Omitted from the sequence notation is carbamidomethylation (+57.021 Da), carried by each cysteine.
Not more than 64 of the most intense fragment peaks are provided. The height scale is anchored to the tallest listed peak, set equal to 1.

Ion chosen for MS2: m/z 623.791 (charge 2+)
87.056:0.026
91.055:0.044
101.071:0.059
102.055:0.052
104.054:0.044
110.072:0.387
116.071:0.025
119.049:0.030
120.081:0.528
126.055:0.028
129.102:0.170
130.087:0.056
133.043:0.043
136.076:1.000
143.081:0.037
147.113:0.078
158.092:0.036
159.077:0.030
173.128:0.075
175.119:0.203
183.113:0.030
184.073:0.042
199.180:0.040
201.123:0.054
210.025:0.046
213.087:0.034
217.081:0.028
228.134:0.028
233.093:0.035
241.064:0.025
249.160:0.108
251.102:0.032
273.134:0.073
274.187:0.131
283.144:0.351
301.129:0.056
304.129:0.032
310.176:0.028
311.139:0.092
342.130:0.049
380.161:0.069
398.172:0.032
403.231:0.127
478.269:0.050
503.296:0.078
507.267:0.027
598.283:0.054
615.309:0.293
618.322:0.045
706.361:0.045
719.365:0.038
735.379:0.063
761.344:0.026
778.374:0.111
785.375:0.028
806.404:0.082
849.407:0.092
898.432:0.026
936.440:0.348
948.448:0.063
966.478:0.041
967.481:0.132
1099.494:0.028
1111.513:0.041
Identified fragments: 175.119 = y(1) +R | 274.187 = y(2) +V | 403.231 = y(3) +E | 615.309 = y(5) +PD | 778.374 = y(6) +Y | 849.407 = y(7) +A | 936.440 = y(8) +S | 1099.494 = y(9) +Y | 311.139 = b(2) +FY | 398.172 = b(3) +S | 158.092 = y(1)-NH3 | 598.283 = y(5)-NH3 | 761.344 = y(6)-NH3 | 380.161 = b(3)-H2O | 283.144 = a(2) | 159.077 = int. SA | 213.087 = int. PD | 233.093 = int. YS-H2O | 251.102 = int. YS | 342.130 = int. PDE | 102.055 = E immonium | 120.081 = F immonium | 136.076 = Y immonium
What it could be: {"FYSAYPDEVR": "99%"}
Modified residues: none | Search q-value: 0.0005 | Measured neutral mass: 1245.567 Da | Cleavage: one end was not made by the enzyme

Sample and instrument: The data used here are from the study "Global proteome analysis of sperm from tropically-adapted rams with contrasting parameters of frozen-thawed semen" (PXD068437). The sample was prepared from Ovis aries. Recorded for this sample: strain: hair sheep. The sample was digested using trypsin. Instrument | Q Exactive Plus.